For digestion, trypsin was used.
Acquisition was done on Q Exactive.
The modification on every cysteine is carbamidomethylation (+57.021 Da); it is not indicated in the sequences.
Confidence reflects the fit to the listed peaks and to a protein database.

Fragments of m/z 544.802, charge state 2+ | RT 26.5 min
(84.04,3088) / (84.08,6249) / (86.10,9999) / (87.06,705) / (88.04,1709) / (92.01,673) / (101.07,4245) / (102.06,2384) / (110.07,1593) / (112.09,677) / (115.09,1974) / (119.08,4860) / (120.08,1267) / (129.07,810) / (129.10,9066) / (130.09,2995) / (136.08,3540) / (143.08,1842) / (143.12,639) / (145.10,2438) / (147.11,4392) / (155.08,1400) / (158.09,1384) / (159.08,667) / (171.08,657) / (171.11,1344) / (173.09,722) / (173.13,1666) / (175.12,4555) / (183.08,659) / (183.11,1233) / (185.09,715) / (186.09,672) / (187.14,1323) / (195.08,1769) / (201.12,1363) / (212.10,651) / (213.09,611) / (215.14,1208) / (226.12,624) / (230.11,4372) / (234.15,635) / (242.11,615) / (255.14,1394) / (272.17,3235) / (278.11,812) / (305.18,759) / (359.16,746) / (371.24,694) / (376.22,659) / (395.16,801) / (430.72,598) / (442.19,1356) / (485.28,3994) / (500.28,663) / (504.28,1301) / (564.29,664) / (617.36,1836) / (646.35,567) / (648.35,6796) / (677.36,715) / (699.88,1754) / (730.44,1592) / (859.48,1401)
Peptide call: TQELIQASAK - 99%
Theoretical neutral mass: 1087.5873 Da; Matched intensity: 46%; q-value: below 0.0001; Measured neutral mass: 1087.589 Da
Peaks accounted for: 147.11 y(1), 305.18 y(3), 376.22 y(4), 504.28 y(5), 617.36 y(6), 730.44 y(7), 859.48 y(8), 230.11 b(2), 359.16 b(3), 129.10 y(1)-H2O, 130.09 y(1)-NH3, 201.12 y(2)-NH3, 212.10 b(2)-H2O, 213.09 b(2)-NH3, 84.04 imm E-H2O, 84.08 imm K-NH3, 86.10 imm L/I, 101.07 imm Q, 102.06 imm E